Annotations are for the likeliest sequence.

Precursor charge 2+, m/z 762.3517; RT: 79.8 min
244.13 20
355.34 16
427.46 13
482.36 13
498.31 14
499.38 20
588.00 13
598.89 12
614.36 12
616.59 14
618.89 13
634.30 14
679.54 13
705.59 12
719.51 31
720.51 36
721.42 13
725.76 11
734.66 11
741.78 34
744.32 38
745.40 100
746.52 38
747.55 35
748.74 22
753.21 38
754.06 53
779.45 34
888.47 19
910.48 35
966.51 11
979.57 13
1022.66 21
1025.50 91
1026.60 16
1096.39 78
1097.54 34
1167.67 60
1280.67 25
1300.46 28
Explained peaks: {"244.13": "b2", "355.34": "y3", "482.36": "b5-NH3", "499.38": "b5", "614.36": "b6", "745.40": "b7", "746.52": "b7 13C", "753.21": "precursor-H2O 2+", "779.45": "y6", "910.48": "y7", "1025.50": "y8", "1026.60": "y8 13C", "1096.39": "y9", "1097.54": "y9 13C", "1167.67": "y10", "1280.67": "y11", "1300.46": "b11"}
Plausible peptides:
- DQLAADMYNFMAK(+6.02) - 99%
Formula: C60[13C]6H100N16O21S2; Mass error: -0.2 ppm; Intensity explained: 58%; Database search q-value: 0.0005; From protein: Rho GTPase-activating protein 17 (Arhgap17, Q3UIA2); Residues: 192-204; Species: Mus musculus; Measured neutral mass: 1522.689 Da

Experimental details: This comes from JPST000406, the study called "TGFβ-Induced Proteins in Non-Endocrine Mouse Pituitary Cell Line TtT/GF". Organism(s): Mus musculus. Experimental condition: strain: TtT/GF; material: cultured cells; silac mix: vehicle (light) and SB431542 TGFβ receptor I inhibitor (heavy); fraction: fraction 2. Proteins were digested with trypsin. Spectra were acquired on LTQ Orbitrap. Fragment tolerance: 0.5 m/z.